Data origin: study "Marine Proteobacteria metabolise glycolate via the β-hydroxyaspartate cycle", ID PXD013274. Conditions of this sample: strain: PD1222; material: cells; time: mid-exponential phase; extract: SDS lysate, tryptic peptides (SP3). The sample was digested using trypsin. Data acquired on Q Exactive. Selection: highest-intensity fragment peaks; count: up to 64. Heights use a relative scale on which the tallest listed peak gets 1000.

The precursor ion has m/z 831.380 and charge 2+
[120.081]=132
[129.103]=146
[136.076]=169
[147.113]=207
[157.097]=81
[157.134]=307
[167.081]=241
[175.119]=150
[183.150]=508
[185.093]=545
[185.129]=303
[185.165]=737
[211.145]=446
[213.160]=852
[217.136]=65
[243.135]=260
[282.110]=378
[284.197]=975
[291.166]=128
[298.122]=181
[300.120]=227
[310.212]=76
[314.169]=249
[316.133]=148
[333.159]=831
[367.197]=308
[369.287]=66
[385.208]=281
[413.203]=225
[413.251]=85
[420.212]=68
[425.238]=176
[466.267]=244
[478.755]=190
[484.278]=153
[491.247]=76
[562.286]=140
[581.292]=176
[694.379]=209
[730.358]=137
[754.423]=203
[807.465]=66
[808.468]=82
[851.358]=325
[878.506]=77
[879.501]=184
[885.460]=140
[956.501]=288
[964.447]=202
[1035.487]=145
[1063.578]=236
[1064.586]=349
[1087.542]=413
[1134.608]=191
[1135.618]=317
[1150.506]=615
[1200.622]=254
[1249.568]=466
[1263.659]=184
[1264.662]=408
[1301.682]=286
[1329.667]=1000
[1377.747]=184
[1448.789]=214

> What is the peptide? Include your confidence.
DSPIVDALC(+57.02)EAAESGK 0.90

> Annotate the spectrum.
y11 (1150.506), y12 (1249.568), b3-18 (282.110), y8 (851.358), a4 (385.208), b3 (300.120), b4 (413.203), y1 (147.113), y9 (964.447), y1-18 (129.103), y10 (1035.487), y6 (562.286), y14(2+) (730.358), y3 (291.166), y5 (491.247), y4 (420.212)

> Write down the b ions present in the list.
b3 and b4.

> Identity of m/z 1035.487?
Peak m/z 1035.487 -> y10: the last 10 residues (ALCEAAESGK), charge 1+.

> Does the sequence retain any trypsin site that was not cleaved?
There are none.

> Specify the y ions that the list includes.
y1, y3, y4, y5, y6, y8, y9, y10, y11, y12 and y14.